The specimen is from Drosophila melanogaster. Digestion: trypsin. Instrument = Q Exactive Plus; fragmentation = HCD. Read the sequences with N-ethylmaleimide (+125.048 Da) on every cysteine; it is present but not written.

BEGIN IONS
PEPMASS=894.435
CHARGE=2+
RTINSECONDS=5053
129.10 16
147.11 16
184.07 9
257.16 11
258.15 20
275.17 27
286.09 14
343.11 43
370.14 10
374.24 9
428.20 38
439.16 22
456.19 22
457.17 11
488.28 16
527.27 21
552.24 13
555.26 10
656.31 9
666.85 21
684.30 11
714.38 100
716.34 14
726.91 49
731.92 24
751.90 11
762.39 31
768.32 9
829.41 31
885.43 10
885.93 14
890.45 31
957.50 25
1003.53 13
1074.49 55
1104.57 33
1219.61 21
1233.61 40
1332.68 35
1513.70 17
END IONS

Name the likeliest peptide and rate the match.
{"GCGIVEFKDPENVQK": 0.99}

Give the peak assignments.
y1-18 129.10 | y1 147.11 | y2-18 257.16 | y2-17 258.15 | y2 275.17 | b2 286.09 | b3 343.11 | y3 374.24 | a4 428.20 | b4 456.19 | y4 488.28 | a5 527.27 | b5 555.26 | a6 656.31 | y11^2 666.85 | b6 684.30 | y6 714.38 | y13^2 751.90 | y7 829.41 | prec-18^2 885.43 | prec-17^2 885.93 | y8 957.50 | b9 1074.49 | y9 1104.57 | y10 1233.61 | y11 1332.68 | b13 1513.70